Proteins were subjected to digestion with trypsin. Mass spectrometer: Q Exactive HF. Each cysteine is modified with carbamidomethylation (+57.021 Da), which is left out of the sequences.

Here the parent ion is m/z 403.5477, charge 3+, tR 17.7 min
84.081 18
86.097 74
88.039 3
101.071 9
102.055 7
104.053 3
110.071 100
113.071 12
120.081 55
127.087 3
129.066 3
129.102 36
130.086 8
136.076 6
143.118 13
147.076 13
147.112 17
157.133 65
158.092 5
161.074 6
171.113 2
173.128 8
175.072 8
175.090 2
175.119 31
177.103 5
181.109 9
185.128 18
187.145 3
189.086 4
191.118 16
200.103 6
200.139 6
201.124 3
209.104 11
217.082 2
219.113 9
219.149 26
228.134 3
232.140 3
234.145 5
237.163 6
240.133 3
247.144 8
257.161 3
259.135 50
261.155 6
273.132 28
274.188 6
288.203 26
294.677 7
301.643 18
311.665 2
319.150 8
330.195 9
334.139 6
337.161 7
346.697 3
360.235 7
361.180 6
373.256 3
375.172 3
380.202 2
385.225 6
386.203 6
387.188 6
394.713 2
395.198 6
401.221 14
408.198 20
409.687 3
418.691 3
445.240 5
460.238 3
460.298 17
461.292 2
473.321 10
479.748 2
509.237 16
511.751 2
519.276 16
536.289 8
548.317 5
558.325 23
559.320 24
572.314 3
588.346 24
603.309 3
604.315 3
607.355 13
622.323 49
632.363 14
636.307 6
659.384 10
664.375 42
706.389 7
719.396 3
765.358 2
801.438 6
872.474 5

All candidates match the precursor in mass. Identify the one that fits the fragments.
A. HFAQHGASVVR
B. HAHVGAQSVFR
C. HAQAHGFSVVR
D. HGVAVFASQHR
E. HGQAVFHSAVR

Answer: C
b and y ions that find a matching peak: 8 for A, 3 for B, 16 for C, 2 for D and 3 for E.

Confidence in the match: 0.99
Ions assigned: 101.071 is immonium Q, 110.071 is immonium H, 120.081 is immonium F, 158.092 is y1-NH3, 175.119 is y1, 181.109 is a2, 209.104 is b2, 257.161 is y2-NH3, 273.132 is b5²⁺, 274.188 is y2, 301.643 is b6²⁺, 319.150 is b3-H2O, 337.161 is b3, 373.256 is y3, 375.172 is b7²⁺, 380.202 is a4, 401.221 is y7²⁺, 408.198 is b4, 409.687 is b8-H2O²⁺, 418.691 is b8²⁺, 536.289 is y10²⁺, 607.355 is y5, 664.375 is y6, 801.438 is y7, 872.474 is y8